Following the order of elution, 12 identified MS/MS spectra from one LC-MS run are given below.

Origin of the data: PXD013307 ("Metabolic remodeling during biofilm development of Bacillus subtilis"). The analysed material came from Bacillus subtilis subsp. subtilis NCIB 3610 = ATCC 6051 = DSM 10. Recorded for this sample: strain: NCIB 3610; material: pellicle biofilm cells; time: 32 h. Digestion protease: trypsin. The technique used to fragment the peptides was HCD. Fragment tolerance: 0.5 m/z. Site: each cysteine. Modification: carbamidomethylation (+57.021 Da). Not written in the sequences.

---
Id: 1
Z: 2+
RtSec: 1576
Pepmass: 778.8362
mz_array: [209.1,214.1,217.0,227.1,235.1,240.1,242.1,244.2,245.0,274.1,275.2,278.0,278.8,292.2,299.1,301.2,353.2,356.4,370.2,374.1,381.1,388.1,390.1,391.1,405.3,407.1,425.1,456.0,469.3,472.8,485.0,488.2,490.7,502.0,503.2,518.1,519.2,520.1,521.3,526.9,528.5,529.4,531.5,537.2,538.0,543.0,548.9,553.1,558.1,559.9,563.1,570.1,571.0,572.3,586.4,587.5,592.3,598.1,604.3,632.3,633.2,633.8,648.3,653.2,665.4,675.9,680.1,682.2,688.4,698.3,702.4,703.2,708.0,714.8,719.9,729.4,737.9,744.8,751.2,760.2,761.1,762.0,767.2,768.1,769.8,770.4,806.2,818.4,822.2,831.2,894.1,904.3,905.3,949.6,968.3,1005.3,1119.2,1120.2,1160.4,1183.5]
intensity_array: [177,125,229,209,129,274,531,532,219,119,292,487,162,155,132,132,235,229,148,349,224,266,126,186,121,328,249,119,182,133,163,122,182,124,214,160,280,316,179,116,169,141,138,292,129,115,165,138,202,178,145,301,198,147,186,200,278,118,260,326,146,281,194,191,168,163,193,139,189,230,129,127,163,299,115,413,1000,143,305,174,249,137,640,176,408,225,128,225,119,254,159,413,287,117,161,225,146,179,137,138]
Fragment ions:
  209.1 b(2)-H2O
  227.1 b(2)
  374.1 b(3)
  390.1 y(3)-NH3
  407.1 y(3)
  488.2 b(4)
  570.1 y(4)
  592.3 y(9)^2
  769.8 precursor-H2O^2
  822.2 b(7)-H2O
  831.2 y(6)
  968.3 y(7)
  1183.5 y(9)
Candidate peptides:
1. EPFNTHNM[+15.9949]YTMR, probability 90%
2. EPFNTHNMYTM[+15.9949]R, probability 5%
Calculated mass: 1555.6548 Da; Error: +2.0 ppm; Measured neutral mass: 1555.658 Da

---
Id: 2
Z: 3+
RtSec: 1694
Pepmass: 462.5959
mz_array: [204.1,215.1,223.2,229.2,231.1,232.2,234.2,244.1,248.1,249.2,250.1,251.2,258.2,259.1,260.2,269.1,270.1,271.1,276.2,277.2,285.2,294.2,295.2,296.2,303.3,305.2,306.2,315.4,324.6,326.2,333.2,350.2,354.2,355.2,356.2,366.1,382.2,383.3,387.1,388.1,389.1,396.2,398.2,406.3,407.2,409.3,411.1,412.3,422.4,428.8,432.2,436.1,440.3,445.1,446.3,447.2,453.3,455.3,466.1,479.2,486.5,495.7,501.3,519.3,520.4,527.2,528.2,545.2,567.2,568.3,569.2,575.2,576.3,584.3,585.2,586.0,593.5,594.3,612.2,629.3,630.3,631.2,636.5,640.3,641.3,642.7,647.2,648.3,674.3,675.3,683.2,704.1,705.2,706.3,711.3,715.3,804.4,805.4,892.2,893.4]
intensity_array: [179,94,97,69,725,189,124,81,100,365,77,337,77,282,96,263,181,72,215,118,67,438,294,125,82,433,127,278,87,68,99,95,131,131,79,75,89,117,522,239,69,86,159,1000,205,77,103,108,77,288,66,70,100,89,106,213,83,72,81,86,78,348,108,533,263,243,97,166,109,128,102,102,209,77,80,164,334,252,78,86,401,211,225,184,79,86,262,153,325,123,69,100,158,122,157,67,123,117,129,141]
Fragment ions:
  258.2 y(2)-NH3
  285.2 b(2)
  398.2 b(3)
  447.2 y(4)
  527.2 b(4)
  528.2 b(4)+i
  576.3 y(5)
  640.3 b(5)
  641.3 b(5)+i
  711.3 b(6)
Candidate peptides:
1. RQLELAVETAQK, probability 90%
Calculated mass: 1384.7674 Da; Error: -1.1 ppm; Measured neutral mass: 1384.766 Da

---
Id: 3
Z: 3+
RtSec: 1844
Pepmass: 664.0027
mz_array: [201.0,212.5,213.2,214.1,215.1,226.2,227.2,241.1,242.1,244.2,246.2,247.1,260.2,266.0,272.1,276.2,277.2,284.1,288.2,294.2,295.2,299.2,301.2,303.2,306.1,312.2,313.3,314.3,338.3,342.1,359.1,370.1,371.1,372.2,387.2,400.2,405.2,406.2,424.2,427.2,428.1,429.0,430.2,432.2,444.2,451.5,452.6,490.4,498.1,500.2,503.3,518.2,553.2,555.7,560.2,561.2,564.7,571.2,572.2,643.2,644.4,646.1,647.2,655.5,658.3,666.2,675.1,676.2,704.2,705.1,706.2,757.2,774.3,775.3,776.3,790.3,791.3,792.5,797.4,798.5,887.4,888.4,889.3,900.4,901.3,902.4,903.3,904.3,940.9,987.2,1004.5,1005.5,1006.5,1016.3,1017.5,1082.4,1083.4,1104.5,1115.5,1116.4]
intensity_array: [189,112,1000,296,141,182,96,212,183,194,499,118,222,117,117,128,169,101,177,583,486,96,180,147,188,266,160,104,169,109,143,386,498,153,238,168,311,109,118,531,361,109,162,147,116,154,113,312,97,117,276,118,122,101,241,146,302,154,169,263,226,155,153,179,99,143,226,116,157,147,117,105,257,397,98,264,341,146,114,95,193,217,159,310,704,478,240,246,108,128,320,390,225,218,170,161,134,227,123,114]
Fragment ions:
  303.2 y(2)
  400.2 b(4)
  432.2 y(3)
  560.2 y(4)
  643.2 b(6)
  774.3 b(7)
  790.3 y(6)
  887.4 b(8)
  1004.5 y(8)
Candidate peptides:
1. KAAENEMIVTLDDQERK, probability 90%
Calculated mass: 1988.9837 Da; Error: +1.3 ppm; Measured neutral mass: 1988.986 Da

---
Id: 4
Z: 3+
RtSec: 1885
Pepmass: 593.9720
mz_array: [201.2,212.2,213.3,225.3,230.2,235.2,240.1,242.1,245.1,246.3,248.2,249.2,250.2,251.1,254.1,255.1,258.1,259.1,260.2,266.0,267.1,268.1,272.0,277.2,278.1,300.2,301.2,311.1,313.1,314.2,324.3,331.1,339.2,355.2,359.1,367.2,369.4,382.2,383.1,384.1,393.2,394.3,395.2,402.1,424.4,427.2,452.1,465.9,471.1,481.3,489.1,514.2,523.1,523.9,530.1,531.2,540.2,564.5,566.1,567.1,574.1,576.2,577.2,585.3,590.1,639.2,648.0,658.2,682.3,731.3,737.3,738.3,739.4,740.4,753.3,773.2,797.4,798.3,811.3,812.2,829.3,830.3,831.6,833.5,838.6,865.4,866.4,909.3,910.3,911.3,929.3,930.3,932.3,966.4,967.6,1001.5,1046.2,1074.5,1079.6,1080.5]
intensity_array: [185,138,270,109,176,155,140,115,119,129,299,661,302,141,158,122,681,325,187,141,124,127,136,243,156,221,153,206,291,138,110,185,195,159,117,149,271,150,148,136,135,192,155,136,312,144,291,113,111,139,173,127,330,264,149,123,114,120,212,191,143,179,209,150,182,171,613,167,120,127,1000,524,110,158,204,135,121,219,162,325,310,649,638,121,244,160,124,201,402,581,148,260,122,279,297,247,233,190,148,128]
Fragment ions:
  313.1 b(3)-H2O
  331.1 b(3)
  402.1 b(4)
  427.2 y(3)
  489.1 b(5)
  590.1 y(10)^2
  737.3 y(6)
  738.3 y(6)+i
  865.4 y(7)
  966.4 y(8)
  1079.6 y(9)
  1080.5 y(9)+i
Candidate peptides:
1. DSQASIVLTQPNVHDR, probability 99%
Calculated mass: 1778.8911 Da; Error: +1.7 ppm; Measured neutral mass: 1778.894 Da

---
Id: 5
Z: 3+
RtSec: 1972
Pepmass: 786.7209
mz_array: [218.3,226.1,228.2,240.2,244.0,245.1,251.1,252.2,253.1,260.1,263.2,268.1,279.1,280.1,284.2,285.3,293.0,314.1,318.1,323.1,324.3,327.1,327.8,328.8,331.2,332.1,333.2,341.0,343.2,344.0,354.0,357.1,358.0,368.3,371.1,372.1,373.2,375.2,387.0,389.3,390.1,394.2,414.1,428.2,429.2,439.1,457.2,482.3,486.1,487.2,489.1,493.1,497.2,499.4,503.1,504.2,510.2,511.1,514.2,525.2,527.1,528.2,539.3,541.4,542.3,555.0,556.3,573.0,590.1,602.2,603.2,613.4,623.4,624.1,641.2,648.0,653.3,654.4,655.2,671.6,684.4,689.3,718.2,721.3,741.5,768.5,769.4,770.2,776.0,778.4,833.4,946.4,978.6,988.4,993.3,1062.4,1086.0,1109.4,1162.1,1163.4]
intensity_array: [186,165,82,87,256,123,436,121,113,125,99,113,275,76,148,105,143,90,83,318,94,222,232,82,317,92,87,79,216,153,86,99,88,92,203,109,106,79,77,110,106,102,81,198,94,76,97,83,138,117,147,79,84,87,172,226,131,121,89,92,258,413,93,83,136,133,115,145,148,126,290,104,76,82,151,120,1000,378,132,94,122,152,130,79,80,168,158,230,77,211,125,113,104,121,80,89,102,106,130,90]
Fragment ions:
  268.1 b(3)-H2O
  331.2 y(3)
  439.1 b(8)^2
  556.3 y(5)
  653.3 y(6)
  654.4 y(6)+i
  741.5 y(13)^2
  768.5 y(7)
  778.4 b(7)
Candidate peptides:
1. STPVYETVDQEVQNDPPKPSK, probability 90%
Calculated mass: 2357.1387 Da; Error: +0.9 ppm; Measured neutral mass: 2357.141 Da

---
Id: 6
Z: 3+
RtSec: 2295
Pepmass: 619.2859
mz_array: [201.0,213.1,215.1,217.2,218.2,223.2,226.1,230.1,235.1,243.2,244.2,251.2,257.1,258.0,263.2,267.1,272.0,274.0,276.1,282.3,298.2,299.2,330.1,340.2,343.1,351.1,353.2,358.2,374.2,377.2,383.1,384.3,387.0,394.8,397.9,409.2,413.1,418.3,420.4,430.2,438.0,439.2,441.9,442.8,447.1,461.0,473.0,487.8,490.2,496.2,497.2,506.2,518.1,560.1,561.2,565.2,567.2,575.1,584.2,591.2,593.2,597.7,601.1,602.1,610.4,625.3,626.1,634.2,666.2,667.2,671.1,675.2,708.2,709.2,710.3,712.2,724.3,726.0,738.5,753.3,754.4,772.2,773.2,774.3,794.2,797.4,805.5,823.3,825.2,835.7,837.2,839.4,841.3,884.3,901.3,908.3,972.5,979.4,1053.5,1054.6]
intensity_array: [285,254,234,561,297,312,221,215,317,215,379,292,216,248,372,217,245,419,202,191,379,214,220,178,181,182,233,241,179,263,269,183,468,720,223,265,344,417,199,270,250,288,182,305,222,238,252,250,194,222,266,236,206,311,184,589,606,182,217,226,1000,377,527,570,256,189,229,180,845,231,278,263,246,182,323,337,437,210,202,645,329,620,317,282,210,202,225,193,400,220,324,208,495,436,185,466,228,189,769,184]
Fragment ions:
  272.0 y(2)-H2O
  274.0 b(2)
  343.1 y(3)-H2O
  418.3 y(4)
  439.2 b(9)^2
  490.2 y(9)^2
  565.2 y(5)
  634.2 b(6)
  666.2 y(6)
  667.2 y(6)+i
  794.2 y(7)
  841.3 b(17)^2
  908.3 y(8)
  979.4 y(9)
Candidate peptides:
1. LCMSAAATAANQTFGADR, probability 90%
Calculated mass: 1854.8353 Da; Error: +0.3 ppm; Measured neutral mass: 1854.836 Da

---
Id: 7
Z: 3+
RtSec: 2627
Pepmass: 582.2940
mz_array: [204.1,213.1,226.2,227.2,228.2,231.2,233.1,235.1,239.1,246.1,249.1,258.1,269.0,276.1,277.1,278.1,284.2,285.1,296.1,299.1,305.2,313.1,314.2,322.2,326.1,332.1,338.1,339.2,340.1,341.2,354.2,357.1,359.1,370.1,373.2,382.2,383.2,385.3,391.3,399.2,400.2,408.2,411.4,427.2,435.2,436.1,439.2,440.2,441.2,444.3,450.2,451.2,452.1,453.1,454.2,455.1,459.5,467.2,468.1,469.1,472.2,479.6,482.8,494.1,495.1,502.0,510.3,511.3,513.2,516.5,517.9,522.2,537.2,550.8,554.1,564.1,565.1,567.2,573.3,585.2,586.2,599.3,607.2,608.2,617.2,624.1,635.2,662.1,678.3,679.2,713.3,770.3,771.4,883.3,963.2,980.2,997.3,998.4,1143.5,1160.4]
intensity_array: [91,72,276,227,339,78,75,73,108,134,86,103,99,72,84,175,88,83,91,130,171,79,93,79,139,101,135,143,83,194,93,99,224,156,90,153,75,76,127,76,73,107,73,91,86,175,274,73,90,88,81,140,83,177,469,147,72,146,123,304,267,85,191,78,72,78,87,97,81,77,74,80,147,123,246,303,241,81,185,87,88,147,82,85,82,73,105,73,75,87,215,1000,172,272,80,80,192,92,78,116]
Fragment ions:
  258.1 y(2)-H2O
  276.1 y(2)
  296.1 b(3)-H2O
  314.2 b(3)
  373.2 a(4)
  439.2 y(3)
  440.2 y(3)+i
  444.3 a(5)
  454.2 b(5)-H2O
  455.1 b(5)-H2O+i
  472.2 b(5)
  599.3 y(4)
  713.3 y(5)
  770.3 y(6)
  771.4 y(6)+i
  883.3 y(7)
  1143.5 y(9)-NH3
  1160.4 y(9)
Candidate peptides:
1. LISSALYNLGNCYEK, probability 99%
Calculated mass: 1743.8502 Da; Error: +5.7 ppm; Measured neutral mass: 1743.860 Da

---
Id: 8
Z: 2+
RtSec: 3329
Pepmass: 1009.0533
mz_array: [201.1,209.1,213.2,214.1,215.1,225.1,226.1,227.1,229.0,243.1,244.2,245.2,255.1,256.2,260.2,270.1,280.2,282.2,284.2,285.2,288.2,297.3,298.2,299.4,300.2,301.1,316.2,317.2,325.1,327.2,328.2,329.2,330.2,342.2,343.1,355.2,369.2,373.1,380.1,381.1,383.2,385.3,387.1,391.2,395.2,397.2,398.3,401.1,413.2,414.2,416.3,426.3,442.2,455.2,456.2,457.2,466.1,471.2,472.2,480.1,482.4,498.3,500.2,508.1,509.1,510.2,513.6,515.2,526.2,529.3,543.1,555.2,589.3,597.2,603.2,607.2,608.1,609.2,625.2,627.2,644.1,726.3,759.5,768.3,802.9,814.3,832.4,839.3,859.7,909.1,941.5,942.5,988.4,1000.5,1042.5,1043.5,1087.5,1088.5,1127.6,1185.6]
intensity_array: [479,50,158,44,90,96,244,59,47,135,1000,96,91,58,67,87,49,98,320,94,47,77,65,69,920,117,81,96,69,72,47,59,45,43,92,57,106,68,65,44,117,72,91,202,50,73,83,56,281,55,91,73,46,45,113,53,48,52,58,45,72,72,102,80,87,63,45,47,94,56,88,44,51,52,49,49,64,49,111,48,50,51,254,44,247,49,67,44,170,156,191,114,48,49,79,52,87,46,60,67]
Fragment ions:
  201.1 b(2)
  226.1 y(2)-H2O
  244.2 y(2)
  282.2 b(3)-H2O
  300.2 b(3)
  385.3 a(4)
  391.2 y(3)
  395.2 b(4)-H2O
  413.2 b(4)
  414.2 b(4)+i
  482.4 b(5)-H2O
  500.2 b(5)
  726.3 b(7)-H2O
  759.5 y(13)^2
  802.9 y(14)^2
  832.4 y(7)
  859.7 y(15)^2
  909.1 y(16)^2
  1087.5 y(9)
  1088.5 y(9)+i
  1185.6 b(11)
Candidate peptides:
1. SIVISPFGEVRPCALFPK, probability 99%
Calculated mass: 2016.0867 Da; Error: +2.7 ppm; Measured neutral mass: 2016.092 Da

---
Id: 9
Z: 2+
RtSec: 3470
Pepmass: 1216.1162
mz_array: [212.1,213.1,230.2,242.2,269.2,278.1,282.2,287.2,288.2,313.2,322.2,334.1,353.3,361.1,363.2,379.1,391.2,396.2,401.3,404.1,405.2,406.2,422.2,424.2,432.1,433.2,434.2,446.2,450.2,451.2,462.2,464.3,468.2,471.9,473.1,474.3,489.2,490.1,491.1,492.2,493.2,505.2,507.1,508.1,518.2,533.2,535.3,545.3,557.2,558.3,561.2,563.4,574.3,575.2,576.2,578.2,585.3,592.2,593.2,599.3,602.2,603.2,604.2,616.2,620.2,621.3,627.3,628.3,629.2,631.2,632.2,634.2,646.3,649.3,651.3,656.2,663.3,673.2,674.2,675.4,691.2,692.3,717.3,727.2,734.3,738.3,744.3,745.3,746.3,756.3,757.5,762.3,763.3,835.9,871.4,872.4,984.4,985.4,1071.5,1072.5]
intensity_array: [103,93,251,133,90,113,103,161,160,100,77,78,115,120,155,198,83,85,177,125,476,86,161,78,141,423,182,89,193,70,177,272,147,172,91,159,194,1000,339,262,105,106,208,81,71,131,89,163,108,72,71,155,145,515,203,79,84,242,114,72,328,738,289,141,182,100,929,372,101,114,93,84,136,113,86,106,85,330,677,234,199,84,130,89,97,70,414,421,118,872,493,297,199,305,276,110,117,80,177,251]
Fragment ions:
  212.1 b(2)-H2O
  230.2 b(2)
  287.2 b(3)
  401.3 y(3)
  432.1 b(4)-H2O
  433.2 b(4)-NH3
  450.2 b(4)
  451.2 b(4)+i
  489.2 b(5)-H2O
  490.1 b(5)-NH3
  491.1 b(5)-NH3+i
  507.1 b(5)
  508.1 b(5)+i
  602.2 b(6)-H2O
  603.2 b(6)-NH3
  604.2 b(6)-NH3+i
  620.2 b(6)
  627.3 y(5)
  628.3 y(5)+i
  663.3 a(7)
  673.2 b(7)-H2O
  674.2 b(7)-NH3
  675.4 b(7)-NH3+i
  691.2 b(7)
  692.3 b(7)+i
  734.3 a(8)
  738.3 y(6)-H2O
  744.3 b(8)-H2O
  745.3 b(8)-NH3
  746.3 b(8)-NH3+i
  756.3 y(6)
  757.5 y(6)+i
  762.3 b(8)
  835.9 y(15)^2
  871.4 y(7)
  872.4 y(7)+i
  984.4 y(8)
  985.4 y(8)+i
  1071.5 y(9)
Candidate peptides:
1. QTGYGIAAPALADMSLDEPEIIR, probability 99%
Calculated mass: 2430.2101 Da; Error: +3.2 ppm; Measured neutral mass: 2430.218 Da

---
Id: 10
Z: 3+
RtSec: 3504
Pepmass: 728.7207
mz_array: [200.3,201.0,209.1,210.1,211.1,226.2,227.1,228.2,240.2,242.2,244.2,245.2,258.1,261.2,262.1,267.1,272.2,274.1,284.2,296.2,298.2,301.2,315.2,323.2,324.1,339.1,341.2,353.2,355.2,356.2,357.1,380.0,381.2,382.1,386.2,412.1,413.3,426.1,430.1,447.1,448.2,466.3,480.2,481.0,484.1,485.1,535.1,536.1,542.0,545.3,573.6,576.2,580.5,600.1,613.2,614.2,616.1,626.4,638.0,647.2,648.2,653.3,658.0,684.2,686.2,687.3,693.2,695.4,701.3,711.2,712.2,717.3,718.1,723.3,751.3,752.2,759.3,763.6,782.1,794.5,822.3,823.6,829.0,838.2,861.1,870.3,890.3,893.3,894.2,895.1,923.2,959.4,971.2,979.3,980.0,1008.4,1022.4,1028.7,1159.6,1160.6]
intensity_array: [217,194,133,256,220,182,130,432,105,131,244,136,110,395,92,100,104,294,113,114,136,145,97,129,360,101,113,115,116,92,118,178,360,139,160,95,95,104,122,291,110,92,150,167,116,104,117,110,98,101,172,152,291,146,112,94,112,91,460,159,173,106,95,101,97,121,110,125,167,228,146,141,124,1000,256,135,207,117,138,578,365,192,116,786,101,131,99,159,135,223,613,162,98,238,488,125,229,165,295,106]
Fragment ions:
  613.2 b(6) or b(11)^2
  638.0 y(5)
  658.0 y(11)^2
  717.3 b(13)^2
  751.3 y(6)
  752.2 y(6)+i
  822.3 y(7)
  870.3 b(8)
  959.4 y(8)
  971.2 y(17)^2
  1028.7 y(18)^2
Candidate peptides:
1. KDQGLAEQILEHAISTFQR, probability 99%
Calculated mass: 2183.1335 Da; Error: +3.1 ppm; Measured neutral mass: 2183.140 Da

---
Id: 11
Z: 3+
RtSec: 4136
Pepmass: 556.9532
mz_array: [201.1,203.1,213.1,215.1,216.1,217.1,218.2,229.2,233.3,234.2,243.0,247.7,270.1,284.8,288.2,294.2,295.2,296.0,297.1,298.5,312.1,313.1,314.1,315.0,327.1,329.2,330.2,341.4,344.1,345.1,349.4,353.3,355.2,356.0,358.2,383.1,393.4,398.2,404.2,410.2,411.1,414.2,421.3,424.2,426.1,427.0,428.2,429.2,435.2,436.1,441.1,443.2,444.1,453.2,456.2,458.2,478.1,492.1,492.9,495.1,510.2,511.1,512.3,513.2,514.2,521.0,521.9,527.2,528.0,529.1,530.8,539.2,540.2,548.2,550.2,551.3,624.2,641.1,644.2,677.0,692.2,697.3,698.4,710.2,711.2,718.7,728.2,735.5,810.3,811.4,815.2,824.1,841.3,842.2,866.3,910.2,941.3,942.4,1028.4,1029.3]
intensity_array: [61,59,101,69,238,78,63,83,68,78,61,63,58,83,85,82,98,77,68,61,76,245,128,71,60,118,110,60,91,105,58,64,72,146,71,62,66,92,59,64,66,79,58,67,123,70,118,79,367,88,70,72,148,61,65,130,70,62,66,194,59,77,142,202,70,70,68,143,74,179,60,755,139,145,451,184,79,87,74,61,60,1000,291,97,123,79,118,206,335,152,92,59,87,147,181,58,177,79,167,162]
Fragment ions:
  216.1 b(2)
  288.2 y(2)
  313.1 b(3)
  435.2 y(3)
  436.1 y(3)+i
  550.2 y(4)
  551.3 y(4)+i
  624.2 b(6)-NH3
  641.1 b(6)
  697.3 y(5)
  698.4 y(5)+i
  710.2 b(7)-H2O
  728.2 b(7)
  810.3 y(6)
  811.4 y(6)+i
  841.3 b(8)-H2O
  941.3 y(7)
  942.4 y(7)+i
  1028.4 y(8)
Candidate peptides:
1. NTPSQLSMLFDFLR, probability 99%
Calculated mass: 1667.8341 Da; Error: +2.2 ppm; Measured neutral mass: 1667.838 Da

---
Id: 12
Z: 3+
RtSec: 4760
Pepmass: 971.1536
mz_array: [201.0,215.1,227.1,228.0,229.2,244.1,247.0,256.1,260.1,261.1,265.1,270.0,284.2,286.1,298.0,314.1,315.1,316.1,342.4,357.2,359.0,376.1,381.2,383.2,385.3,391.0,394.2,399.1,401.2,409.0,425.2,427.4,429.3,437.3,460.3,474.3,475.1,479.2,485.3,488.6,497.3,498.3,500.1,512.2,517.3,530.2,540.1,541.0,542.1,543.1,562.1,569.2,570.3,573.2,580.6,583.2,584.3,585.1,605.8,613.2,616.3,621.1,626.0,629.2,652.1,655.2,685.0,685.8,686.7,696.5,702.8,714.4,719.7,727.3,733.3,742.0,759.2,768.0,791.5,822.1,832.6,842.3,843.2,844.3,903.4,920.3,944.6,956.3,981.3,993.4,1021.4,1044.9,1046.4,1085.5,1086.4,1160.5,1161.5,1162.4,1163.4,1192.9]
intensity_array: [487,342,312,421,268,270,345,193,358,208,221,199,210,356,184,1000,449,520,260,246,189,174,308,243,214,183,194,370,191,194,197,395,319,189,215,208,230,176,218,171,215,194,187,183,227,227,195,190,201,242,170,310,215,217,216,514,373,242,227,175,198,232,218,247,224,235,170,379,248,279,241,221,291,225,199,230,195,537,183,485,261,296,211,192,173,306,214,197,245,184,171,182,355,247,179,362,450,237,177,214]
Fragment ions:
  260.1 y(2)
  286.1 a(3)
  314.1 b(3)
  427.4 b(4)
  583.2 y(4)
  696.5 y(5)
  832.6 y(13)^2
  1085.5 y(17)^2
  1160.5 y(9)
Candidate peptides:
1. LAEISDIITYEFENIDYDALHWLK, probability 90%
Calculated mass: 2910.4327 Da; Error: +2.1 ppm; Measured neutral mass: 2910.439 Da